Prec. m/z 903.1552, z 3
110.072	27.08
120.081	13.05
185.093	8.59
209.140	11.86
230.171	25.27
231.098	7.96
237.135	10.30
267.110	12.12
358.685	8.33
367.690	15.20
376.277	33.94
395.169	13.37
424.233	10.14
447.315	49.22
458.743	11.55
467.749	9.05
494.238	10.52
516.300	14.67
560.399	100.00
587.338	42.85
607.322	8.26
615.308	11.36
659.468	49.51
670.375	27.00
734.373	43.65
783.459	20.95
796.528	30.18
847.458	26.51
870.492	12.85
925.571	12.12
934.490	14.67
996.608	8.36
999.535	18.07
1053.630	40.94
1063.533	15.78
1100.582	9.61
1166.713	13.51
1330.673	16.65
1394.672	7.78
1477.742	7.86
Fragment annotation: 376.28 is y1 +K[TMT6plex]; 447.32 is y2 +A; 560.40 is y3 +L; 659.47 is y4 +V; 796.53 is y5 +H; 925.57 is y6 +E; 996.61 is y7 +A; 1053.63 is y8 +G; 1166.71 is y9 +I; 516.30 is b4; 587.34 is b5 +A; 734.37 is b6 +M[Oxidation]; 847.46 is b7 +L; 934.49 is b8 +S; 1063.53 is b9 +E; 1394.67 is b12 +TTE; 670.38 is b6-CH4SO; 783.46 is b7-CH4SO; 870.49 is b8-CH4SO; 999.54 is b9-CH4SO; 1100.58 is b10-CH4SO; 1330.67 is b12-CH4SO; 1477.74 is b13-CH4SO; 209.14 is internal-HV-CO; 231.10 is internal-ET; 237.14 is internal-HV; 267.11 is internal-EH; 395.17 is internal-GAEH; 110.07 is H immonium; 120.08 is F immonium; 230.17 is tag ion
Best hit: [TMT6plex]-AGGTAM[Oxidation]LSETTEFIGAEHVLAK[TMT6plex] [99%]
Modifications: a TMT 6/10/11-plex tag on the N-terminus, oxidation on M6 and a TMT 6/10/11-plex tag on K22 | Explained intensity: 89% | Bonds covered: 16 of 21 | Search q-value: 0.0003 | From protein: Altronate dehydratase (Dhaf_3275, B8G2E3) | Residues: 176-197

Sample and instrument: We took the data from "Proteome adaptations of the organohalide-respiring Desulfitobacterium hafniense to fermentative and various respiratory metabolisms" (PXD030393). In terms of species, the sample is from Desulfitobacterium hafniense DCB-2. Recorded for this sample: strain: DCB-2; material: cells; extract: OFF-Gel peptide fraction; fraction: 03. Protease used: trypsin. MS/MS on Orbitrap Fusion Lumos, fragmentation by HCD.